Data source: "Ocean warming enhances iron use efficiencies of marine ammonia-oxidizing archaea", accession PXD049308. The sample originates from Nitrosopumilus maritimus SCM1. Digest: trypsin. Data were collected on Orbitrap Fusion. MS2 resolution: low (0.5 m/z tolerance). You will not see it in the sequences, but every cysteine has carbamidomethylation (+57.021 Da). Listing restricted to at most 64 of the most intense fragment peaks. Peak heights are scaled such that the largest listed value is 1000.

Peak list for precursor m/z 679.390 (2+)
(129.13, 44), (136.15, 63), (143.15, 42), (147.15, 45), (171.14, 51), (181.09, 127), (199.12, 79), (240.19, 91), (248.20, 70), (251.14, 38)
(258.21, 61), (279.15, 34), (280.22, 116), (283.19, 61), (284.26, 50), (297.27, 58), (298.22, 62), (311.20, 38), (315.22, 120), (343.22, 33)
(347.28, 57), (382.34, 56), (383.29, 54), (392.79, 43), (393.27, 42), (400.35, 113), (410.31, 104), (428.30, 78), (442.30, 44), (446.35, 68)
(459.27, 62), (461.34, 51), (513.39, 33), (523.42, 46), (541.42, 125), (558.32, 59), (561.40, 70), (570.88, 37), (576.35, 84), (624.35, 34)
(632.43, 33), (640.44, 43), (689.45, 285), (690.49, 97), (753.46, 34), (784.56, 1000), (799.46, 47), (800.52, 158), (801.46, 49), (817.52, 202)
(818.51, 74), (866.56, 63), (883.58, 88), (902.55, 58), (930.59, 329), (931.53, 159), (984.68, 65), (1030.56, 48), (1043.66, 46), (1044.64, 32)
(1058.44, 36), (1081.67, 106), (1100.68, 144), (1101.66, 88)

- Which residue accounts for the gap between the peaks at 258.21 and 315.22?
  The residue mass of glycine (G) is 57.02, which matches the gap of 57.01.

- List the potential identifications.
  1. GSIGLLQGADVVTK - very strong

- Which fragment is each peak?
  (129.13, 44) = y1-H2O, (136.15, 63) = none, (143.15, 42) = none, (147.15, 45) = y1, (171.14, 51) = none, (181.09, 127) = none, (199.12, 79) = none, (240.19, 91) = b3-H2O, (248.20, 70) = y2, (251.14, 38) = none
(258.21, 61) = b3, (279.15, 34) = none, (280.22, 116) = none, (283.19, 61) = none, (284.26, 50) = none, (297.27, 58) = b4-H2O, (298.22, 62) = none, (311.20, 38) = none, (315.22, 120) = b4, (343.22, 33) = none
(347.28, 57) = y3, (382.34, 56) = none, (383.29, 54) = none, (392.79, 43) = none, (393.27, 42) = none, (400.35, 113) = a5, (410.31, 104) = b5-H2O, (428.30, 78) = none, (442.30, 44) = none, (446.35, 68) = y4
(459.27, 62) = none, (461.34, 51) = none, (513.39, 33) = none, (523.42, 46) = b6-H2O, (541.42, 125) = b6, (558.32, 59) = none, (561.40, 70) = y5, (570.88, 37) = none, (576.35, 84) = none, (624.35, 34) = none
(632.43, 33) = y6, (640.44, 43) = none, (689.45, 285) = y7, (690.49, 97) = y7 13C, (753.46, 34) = none, (784.56, 1000) = none, (799.46, 47) = y8-H2O, (800.52, 158) = y8-NH3, (801.46, 49) = y8-NH3 13C, (817.52, 202) = y8
(818.51, 74) = y8 13C, (866.56, 63) = none, (883.58, 88) = none, (902.55, 58) = none, (930.59, 329) = y9, (931.53, 159) = y9 13C, (984.68, 65) = none, (1030.56, 48) = none, (1043.66, 46) = y10, (1044.64, 32) = y10 13C
(1058.44, 36) = none, (1081.67, 106) = none, (1100.68, 144) = y11, (1101.66, 88) = y11 13C

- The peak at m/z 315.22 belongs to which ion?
  The ion b4 accounts for m/z 315.22: the first 4 residues (GSIG), charge 1+.

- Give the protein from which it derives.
  Phosphoglycerate mutase (Nmar_0537, A9A220), residues 406 to 419.